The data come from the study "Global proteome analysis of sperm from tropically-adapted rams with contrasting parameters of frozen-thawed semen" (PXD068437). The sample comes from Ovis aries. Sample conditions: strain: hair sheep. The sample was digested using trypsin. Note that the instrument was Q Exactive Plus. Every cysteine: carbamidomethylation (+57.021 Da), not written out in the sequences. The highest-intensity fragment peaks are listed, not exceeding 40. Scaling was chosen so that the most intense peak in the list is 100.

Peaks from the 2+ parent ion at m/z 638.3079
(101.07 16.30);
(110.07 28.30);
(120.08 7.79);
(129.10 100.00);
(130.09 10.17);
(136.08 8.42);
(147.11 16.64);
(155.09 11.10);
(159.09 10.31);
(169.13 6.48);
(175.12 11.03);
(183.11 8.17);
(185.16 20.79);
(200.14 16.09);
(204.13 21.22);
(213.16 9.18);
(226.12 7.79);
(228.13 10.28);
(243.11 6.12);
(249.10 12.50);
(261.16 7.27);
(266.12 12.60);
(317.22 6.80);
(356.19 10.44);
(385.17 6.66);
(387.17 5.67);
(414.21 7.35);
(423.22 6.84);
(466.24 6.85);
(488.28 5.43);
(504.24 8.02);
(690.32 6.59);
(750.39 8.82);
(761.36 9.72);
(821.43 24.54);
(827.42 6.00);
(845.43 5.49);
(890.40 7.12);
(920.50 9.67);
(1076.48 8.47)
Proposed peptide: AKWEAWNENK
ID confidence: 99%
Molecular formula: C58H82N16O17 | Monoisotopic mass: 1274.6044 Da | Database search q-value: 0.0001 | Protein match: Diazepam-binding inhibitor-like 5 (JEQ12_003228, A0A6P7EI60) | Protein positions: 54-63 | Organism: Ovis aries | Observed mass: 1274.601 Da | Residues the ladder does not order: A1-K2, N7-E8
Fragment assignments: y1-H2O 129.10, y1 147.11, b2 200.14, imm. W 159.09, y1-NH3 130.09, y6 761.36, y8 1076.48, b2-NH3 183.11, y4 504.24, y2 261.16, y7 890.40, y5 690.32, WEA internal 387.17
Further peaks fit a co-eluting peptide: LNQVANAVYQR, charge 2, m/z 638.34; its peaks: y1 175.12, b2 228.13, b3 356.19, y3 466.24, y6 750.39, y7 821.43, y8 920.50